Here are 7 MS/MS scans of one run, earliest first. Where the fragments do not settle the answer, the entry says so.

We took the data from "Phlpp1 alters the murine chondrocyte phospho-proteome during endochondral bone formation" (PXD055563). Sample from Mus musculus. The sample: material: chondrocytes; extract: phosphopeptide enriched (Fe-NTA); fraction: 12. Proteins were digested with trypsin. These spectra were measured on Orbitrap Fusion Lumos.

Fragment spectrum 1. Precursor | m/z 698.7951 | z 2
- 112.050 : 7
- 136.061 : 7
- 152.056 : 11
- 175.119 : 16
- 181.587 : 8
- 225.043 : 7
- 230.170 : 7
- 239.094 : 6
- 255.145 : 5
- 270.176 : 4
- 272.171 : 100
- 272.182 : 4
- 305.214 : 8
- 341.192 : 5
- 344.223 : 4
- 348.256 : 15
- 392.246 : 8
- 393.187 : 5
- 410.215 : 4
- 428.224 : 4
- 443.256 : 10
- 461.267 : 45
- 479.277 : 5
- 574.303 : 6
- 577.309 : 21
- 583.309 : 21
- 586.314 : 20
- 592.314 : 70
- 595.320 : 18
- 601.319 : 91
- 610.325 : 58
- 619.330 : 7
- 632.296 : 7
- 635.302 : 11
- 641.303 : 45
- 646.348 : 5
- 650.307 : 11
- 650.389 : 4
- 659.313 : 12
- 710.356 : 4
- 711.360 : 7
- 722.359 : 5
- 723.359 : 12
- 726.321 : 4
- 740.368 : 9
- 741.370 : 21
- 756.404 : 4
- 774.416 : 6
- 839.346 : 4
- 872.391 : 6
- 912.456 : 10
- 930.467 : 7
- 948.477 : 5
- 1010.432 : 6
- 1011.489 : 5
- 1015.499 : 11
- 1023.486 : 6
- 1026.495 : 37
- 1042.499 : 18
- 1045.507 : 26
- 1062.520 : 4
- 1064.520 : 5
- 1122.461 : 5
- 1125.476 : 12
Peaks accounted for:
175.119 y1 +R
272.171 y2 +P
392.246 b1 +(+304.21)-S
255.145 y2-NH3
341.192 y3-H3PO4
428.224 y4-H3PO4
740.368 y8-H3PO4
461.267 b2-H3PO4
305.214 tag ion
Potential peptides:
1. (+304.21)-SS(+79.97)PSGASS(+79.97)PR	strong
2. (+304.21)-SS(+79.97)PS(+79.97)GASSPR	very weak
These differ only in where the modification sits.
Theoretical neutral mass: 1395.5757 Da
Mass error: -0.1 ppm
Precursor neutral mass: 1395.576 Da

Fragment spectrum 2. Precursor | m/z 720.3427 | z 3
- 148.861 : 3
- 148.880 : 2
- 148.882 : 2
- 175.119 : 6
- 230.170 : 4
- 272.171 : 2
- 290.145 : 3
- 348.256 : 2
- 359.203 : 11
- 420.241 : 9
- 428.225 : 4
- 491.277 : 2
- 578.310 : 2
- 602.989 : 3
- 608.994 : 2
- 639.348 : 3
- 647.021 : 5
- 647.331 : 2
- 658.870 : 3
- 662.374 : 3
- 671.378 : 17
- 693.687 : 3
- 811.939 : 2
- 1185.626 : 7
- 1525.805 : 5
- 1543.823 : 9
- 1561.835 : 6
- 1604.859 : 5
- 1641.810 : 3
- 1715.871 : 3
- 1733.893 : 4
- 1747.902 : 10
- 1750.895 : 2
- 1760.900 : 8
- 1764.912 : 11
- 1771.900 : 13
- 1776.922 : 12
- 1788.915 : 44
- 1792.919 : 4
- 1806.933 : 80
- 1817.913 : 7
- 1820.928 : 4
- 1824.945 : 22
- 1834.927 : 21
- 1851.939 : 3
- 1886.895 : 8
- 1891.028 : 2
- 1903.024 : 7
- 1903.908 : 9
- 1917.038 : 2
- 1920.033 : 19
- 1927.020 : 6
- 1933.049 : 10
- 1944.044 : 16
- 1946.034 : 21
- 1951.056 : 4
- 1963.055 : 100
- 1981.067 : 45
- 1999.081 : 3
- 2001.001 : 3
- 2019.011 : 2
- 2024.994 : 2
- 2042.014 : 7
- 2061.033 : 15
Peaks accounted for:
175.119 y1 +R
359.203 y3 +PS
420.241 b1 +(+304.21)-D
491.277 b2 +A
578.310 b3 +S
428.225 y4-H3PO4
658.870 y9-H3PO4^2
1641.810 y12-H3PO4
647.331 b4-H3PO4
Potential peptides:
1. (+304.21)-DASS(+79.97)GK(+304.21)ENRS(+79.97)PSR	strong
Theoretical neutral mass: 2158.0066 Da
Mass error: -0.2 ppm
Precursor neutral mass: 2158.006 Da

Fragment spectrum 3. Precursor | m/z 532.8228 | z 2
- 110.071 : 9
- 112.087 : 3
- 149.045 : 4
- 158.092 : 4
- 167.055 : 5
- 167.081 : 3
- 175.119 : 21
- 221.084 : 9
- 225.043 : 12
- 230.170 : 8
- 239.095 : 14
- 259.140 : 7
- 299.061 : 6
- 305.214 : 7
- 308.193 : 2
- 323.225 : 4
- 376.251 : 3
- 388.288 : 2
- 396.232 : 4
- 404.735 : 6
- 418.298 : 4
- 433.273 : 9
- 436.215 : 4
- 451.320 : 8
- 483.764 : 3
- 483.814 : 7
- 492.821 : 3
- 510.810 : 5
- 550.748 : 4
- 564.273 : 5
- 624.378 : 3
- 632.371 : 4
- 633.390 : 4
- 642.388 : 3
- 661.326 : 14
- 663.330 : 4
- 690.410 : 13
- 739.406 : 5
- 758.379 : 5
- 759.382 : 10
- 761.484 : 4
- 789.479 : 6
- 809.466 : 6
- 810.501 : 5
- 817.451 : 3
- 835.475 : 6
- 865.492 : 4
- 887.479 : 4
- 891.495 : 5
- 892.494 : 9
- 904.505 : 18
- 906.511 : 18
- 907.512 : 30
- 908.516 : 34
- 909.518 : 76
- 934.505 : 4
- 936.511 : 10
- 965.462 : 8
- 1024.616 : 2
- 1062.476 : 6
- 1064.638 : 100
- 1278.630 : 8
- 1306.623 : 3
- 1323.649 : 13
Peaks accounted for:
175.119 y1 +R
632.371 y6
433.273 b1 +(+304.21)-Q
633.390 b3 +VT
690.410 b4 +G
789.479 b5 +V
158.092 y1-NH3
259.140 y2-NH3
761.484 a5
1064.638 prec
112.087 immonium R-NH3
305.214 tag ion
Potential peptides:
1. (+304.21)-QVTGVTR	strong
Theoretical neutral mass: 1063.6310 Da
Mass error: -0.0 ppm
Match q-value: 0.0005
Precursor neutral mass: 1063.631 Da

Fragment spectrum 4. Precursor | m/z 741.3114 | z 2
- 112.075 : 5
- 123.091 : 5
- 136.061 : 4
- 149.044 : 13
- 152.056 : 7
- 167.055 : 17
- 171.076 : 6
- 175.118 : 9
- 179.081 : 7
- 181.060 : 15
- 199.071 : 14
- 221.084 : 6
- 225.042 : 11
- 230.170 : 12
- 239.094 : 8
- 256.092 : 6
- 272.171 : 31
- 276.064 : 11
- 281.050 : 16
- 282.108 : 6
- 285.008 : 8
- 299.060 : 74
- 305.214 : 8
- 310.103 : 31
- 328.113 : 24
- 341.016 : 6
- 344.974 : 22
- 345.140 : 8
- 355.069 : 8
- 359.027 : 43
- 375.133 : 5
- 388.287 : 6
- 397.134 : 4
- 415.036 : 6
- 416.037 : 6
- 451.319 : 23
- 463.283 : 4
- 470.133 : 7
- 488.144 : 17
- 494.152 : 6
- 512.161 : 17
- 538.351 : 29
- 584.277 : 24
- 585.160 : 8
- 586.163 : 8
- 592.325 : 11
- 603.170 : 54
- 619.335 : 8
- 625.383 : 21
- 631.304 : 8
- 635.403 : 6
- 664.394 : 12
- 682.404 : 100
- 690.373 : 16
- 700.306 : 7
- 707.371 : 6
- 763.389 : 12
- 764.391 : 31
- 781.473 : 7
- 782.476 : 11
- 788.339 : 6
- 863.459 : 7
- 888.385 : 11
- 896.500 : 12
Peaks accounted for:
451.319 y1 +K(+304.21)
538.351 y2 +S
625.383 y3 +S
682.404 y4 +G
781.473 y5 +V
896.500 y6 +D
664.394 y4-H2O
199.071 b2-H3PO4
328.113 b3-H3PO4
488.144 b4-H3PO4
603.170 b5-H3PO4
375.133 int. C(+57.02)DV
305.214 tag ion
Potential peptides:
1. (+42.01)-SS(+79.97)EC(+57.02)DVGSSK(+304.21)	weak
2. (+42.01)-S(+79.97)SEC(+57.02)DVGSSK(+304.21)	weak
These differ only in where the modification sits.
Precursor neutral mass: 1480.608 Da

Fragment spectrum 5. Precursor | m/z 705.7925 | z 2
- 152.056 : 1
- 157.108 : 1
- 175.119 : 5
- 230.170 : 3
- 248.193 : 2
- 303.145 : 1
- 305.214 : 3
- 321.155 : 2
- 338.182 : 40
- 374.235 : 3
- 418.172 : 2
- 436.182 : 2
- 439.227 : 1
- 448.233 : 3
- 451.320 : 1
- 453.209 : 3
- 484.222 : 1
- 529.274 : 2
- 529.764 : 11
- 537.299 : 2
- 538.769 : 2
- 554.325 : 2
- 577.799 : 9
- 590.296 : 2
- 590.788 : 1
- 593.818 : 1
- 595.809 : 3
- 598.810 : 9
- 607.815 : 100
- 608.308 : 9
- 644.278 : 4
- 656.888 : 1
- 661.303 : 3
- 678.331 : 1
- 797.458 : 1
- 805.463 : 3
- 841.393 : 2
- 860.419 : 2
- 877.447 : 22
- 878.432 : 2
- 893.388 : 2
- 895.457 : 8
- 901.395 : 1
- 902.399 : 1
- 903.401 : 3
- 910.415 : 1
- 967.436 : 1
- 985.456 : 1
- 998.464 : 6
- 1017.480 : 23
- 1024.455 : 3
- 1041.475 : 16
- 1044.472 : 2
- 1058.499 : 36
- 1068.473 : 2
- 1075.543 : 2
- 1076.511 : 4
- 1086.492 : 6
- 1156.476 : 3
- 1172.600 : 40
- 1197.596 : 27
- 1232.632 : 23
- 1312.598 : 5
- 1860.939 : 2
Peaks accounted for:
175.119 y1 +R
338.182 y2 +Y
453.209 y3 +D
157.108 y1-H2O
321.155 y2-NH3
436.182 y3-NH3
678.331 y5-H3PO4
841.393 y6-H3PO4
537.299 b2-H3PO4
305.214 tag ion
Potential peptides:
1. (+304.21)-S(+79.97)YS(+79.97)RDYR	strong
Theoretical neutral mass: 1409.5703 Da
Mass error: +0.1 ppm
Precursor neutral mass: 1409.570 Da

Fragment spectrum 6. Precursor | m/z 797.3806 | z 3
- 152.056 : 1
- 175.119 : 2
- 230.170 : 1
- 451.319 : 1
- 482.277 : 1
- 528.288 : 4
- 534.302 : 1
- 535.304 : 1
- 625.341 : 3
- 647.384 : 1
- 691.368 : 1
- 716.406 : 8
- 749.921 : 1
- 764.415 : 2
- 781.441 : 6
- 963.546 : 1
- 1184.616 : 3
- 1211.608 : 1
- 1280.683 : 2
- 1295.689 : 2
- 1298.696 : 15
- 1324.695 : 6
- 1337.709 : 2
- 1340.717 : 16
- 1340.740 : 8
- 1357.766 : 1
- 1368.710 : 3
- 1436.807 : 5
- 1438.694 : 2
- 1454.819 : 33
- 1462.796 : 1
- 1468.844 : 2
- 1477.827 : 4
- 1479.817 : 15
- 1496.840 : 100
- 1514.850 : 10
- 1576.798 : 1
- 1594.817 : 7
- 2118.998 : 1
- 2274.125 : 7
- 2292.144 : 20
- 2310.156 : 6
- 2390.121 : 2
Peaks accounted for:
175.119 y1 +R
691.368 b3 +(+304.21)-RDD
1438.694 y13-H2O
2390.121 prec
Potential peptides:
1. (+304.21)-RDDQDEVSSVRS(+79.97)EGGTIR	very weak
2. (+304.21)-RDDQDEVS(+79.97)SVRSEGGTIR	very weak
3. (+304.21)-RDDQDEVSS(+79.97)VRSEGGTIR	very weak
4. (+304.21)-RDDQDEVSSVRSEGGT(+79.97)IR	very weak
These differ only in where the modification sits.
Precursor neutral mass: 2389.120 Da

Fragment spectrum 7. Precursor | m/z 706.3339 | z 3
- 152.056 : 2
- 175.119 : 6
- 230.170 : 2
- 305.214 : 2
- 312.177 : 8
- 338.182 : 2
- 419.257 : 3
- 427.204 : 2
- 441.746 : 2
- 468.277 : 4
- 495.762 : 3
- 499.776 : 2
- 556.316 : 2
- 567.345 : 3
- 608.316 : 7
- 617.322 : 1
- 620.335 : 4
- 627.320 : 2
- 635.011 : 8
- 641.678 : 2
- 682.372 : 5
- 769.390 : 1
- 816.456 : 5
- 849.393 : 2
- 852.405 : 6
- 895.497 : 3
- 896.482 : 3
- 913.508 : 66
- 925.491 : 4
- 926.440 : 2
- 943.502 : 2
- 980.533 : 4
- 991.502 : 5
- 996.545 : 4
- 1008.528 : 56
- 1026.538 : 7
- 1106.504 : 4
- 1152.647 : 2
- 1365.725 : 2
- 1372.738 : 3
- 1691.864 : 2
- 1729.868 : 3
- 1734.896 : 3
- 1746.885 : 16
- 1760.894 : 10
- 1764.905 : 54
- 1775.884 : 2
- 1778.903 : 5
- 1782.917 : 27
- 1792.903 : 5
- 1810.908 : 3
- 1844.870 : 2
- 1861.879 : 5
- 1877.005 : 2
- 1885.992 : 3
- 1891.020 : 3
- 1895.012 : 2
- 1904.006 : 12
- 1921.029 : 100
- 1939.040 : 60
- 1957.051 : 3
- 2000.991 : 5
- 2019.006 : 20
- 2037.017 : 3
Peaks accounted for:
175.119 y1 +R
620.335 y6
816.456 y8 +PV
913.508 y9 +P
419.257 b1 +(+304.21)-N
556.316 b2 +H
895.497 y9-H2O
896.482 y9-NH3
996.545 y10-H3PO4
1152.647 y11-H3PO4
769.390 b5-H3PO4
925.491 b6-H3PO4
1106.504 b7-H3PO4
305.214 tag ion
Potential peptides:
1. (+304.21)-NHS(+79.97)GSRT(+79.97)PPVALSSSR	moderate
2. (+304.21)-NHSGS(+79.97)RT(+79.97)PPVALSSSR	very weak
These differ only in where the modification sits.
Precursor neutral mass: 2115.980 Da